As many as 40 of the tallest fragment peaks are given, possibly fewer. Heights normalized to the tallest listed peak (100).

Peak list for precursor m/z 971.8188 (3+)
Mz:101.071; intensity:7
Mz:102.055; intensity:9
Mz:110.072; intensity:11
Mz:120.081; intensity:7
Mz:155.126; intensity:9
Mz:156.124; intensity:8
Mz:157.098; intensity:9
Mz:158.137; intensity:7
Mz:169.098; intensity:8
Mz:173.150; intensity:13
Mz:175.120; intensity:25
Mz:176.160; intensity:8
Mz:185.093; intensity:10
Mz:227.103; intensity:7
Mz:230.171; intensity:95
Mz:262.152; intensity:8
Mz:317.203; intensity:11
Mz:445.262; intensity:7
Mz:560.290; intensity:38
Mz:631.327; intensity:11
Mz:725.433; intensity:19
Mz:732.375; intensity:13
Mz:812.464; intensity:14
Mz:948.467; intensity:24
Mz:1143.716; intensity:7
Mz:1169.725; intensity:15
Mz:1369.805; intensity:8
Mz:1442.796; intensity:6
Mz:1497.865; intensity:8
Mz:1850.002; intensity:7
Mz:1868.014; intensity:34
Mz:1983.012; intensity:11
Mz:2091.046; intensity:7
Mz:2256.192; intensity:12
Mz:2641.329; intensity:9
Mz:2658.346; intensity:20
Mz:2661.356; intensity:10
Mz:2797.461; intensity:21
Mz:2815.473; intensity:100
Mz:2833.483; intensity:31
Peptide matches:
  (tmt)-SQDATFS(ph)PGSEQAEK(tmt)SPGPIVSR | near certain
Elemental formula: C116[13C]8H200N31[15N]2O45P; Monoisotopic mass: 2912.4323 Da; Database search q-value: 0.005; From protein: Zinc finger C3HC-type protein 1 (ZC3HC1, Q86WB0); Protein positions: 329-351; Measured neutral mass: 2912.435 Da
Interpreted peaks:
Mz:101.071; intensity:7; ion:Q immonium
Mz:102.055; intensity:9; ion:E immonium
Mz:110.072; intensity:11; ion:unassigned
Mz:120.081; intensity:7; ion:F immonium
Mz:155.126; intensity:9; ion:unassigned
Mz:156.124; intensity:8; ion:unassigned
Mz:157.098; intensity:9; ion:internal SP-CO
Mz:158.137; intensity:7; ion:unassigned
Mz:169.098; intensity:8; ion:unassigned
Mz:173.150; intensity:13; ion:unassigned
Mz:175.120; intensity:25; ion:y1
Mz:176.160; intensity:8; ion:unassigned
Mz:185.093; intensity:10; ion:internal SP
Mz:227.103; intensity:7; ion:unassigned
Mz:230.171; intensity:95; ion:cleaved tag
Mz:262.152; intensity:8; ion:y2
Mz:317.203; intensity:11; ion:b1
Mz:445.262; intensity:7; ion:b2
Mz:560.290; intensity:38; ion:b3
Mz:631.327; intensity:11; ion:b4
Mz:725.433; intensity:19; ion:y7
Mz:732.375; intensity:13; ion:b5
Mz:812.464; intensity:14; ion:y8
Mz:948.467; intensity:24; ion:b7-H3PO4
Mz:1143.716; intensity:7; ion:unassigned
Mz:1169.725; intensity:15; ion:y9
Mz:1369.805; intensity:8; ion:y11
Mz:1442.796; intensity:6; ion:unassigned
Mz:1497.865; intensity:8; ion:y12
Mz:1850.002; intensity:7; ion:y16-H2O
Mz:1868.014; intensity:34; ion:y16
Mz:1983.012; intensity:11; ion:unassigned
Mz:2091.046; intensity:7; ion:b16-H3PO4
Mz:2256.192; intensity:12; ion:y20-H3PO4
Mz:2641.329; intensity:9; ion:unassigned
Mz:2658.346; intensity:20; ion:unassigned
Mz:2661.356; intensity:10; ion:unassigned
Mz:2797.461; intensity:21; ion:unassigned
Mz:2815.473; intensity:100; ion:unassigned
Mz:2833.483; intensity:31; ion:unassigned

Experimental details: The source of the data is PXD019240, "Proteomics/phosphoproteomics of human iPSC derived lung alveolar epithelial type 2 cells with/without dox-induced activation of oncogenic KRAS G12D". Organism of origin: Homo sapiens. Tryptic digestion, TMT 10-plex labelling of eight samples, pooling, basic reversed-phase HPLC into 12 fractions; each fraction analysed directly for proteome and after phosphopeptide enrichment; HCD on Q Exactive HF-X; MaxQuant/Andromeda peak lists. Recorded for this sample: strain: iPSC line with NKX2-1 GFP and SFTPC tdTomato reporters; material: iPSC-derived alveolar epithelial type 2 cells; genotype: doxycycline-inducible KRAS G12D in AAVS1; extract: phosphopeptide enrichment; tmt mix: doxycycline vs vehicle. Proteins were proteolysed with trypsin. Instrument used: Q Exactive HF-X. Where isotope peaks gave a fragment's charge, it was converted to its singly charged m/z.